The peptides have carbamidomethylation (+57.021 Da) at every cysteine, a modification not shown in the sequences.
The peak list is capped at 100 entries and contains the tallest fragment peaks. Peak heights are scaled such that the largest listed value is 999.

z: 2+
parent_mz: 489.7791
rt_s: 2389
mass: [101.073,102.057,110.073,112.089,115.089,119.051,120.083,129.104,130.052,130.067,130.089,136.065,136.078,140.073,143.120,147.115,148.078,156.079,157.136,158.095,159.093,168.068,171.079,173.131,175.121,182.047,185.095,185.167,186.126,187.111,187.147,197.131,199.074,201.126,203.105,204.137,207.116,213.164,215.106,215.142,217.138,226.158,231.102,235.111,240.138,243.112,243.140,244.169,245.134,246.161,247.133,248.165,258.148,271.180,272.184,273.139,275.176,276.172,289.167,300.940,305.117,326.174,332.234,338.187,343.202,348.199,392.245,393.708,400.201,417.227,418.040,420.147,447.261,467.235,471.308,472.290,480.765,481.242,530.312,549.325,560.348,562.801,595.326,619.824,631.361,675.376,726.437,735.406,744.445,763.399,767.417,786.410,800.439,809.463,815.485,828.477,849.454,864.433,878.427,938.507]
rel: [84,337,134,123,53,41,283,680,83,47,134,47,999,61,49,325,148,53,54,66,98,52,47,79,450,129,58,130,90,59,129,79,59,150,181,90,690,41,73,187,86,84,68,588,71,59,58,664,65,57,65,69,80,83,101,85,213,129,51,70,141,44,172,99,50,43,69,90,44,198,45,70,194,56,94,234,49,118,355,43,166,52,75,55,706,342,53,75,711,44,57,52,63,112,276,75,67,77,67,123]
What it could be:
  YALTLQNR (99%)
Mods: none; Molecular formula: C43H71N13O13; Bonds covered: 7 of 7; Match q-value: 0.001; Neutral mass: 977.544 Da
Marked peaks: 101.073 (Imm-Q) | 112.089 (Imm-R-NH3) | 136.078 (Imm-Y) | 158.095 (y1-NH3) | 175.121 (y1) | 207.116 (a2) | 235.111 (b2) | 289.167 (y2) | 343.202 (int(TLQ)) | 348.199 (b3) | 400.201 (y3-NH3) | 417.227 (y3) | 530.312 (y4) | 631.361 (y5) | 726.437 (y6-H2O) | 744.445 (y6) | 815.485 (y7)

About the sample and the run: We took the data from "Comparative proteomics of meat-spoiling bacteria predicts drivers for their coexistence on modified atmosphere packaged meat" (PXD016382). Conditions of this sample: material: bacterial cells; medium: meat simulation medium; time: exponential growth phase. The sample was digested using trypsin. Data were collected with HCD fragmentation on Q Exactive HF-X.